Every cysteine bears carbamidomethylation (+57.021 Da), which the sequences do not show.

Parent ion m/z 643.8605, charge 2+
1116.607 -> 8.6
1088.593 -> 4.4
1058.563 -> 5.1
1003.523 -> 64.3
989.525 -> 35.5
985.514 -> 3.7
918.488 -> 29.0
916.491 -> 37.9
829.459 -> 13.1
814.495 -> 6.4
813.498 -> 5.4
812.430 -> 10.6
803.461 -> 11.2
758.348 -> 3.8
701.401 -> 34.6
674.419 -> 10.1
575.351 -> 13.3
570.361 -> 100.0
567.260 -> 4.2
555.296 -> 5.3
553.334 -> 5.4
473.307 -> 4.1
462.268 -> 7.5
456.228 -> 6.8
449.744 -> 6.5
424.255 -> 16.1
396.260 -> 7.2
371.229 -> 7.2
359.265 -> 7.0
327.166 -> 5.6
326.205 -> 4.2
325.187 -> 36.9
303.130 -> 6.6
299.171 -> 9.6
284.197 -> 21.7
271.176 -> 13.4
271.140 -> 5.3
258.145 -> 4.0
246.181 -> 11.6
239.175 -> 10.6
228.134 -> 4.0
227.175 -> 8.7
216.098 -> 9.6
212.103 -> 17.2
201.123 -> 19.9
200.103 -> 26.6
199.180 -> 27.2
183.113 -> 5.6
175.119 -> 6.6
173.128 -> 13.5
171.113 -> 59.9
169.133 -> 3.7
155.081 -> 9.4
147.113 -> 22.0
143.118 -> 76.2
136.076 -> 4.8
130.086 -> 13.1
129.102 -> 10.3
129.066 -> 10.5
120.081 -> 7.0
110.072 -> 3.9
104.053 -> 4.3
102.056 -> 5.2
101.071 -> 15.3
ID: GLLSSQMPNLVK
Confidence: 99%
Chemical formula: C56H99N15O17S; Backbone bonds with an ion: 10 of 11; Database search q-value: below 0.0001
Marked peaks: Imm-Q = 101.071, Imm-M = 104.053, y1-H2O = 129.102, y1-NH3 = 130.086, a2 = 143.118, y1 = 147.113, b2 = 171.113, int(LS-CO) = 173.128, int(LS-H2O) = 183.113, int(LL-CO) = 199.180, int(LS) = 201.123, int(PN) = 212.103, int(SQ) = 216.098, int(LL) = 227.175, int(NL) = 228.134, y2 = 246.181, b3 = 284.197, int(SSQ) = 303.130, int(PNL) = 325.187, y3 = 359.265, b4 = 371.229, int(PNLV) = 424.255, y8-H2O(2+) = 449.744, int(MPNL) = 456.228, y4 = 473.307, y5-NH3 = 553.334, y5 = 570.361, y6 = 701.401, y7-NH3 = 812.430, y7 = 829.459, y8 = 916.491, y9-H2O = 985.514, y9 = 1003.523, y10 = 1116.607
Likely also present: AGAVADEVLSSIR, 2+, precursor 644.35. Ions: b2 = 129.066, y1 = 175.119, b3 = 200.103, b4 = 299.171, y4 = 462.268, y5 = 575.351, y6 = 674.419, y7 = 803.461, y8 = 918.488, y9 = 989.525, y10 = 1088.593

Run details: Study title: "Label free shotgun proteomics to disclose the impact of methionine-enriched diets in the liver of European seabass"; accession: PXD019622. Sample organism: Dicentrarchus labrax. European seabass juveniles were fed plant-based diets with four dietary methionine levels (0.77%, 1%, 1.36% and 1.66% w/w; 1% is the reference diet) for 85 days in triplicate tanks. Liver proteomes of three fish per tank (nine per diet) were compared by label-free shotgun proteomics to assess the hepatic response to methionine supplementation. Conditions of this sample: material: liver; time: 85 days of feeding. Protease: trypsin. The spectra were recorded on Q Exactive.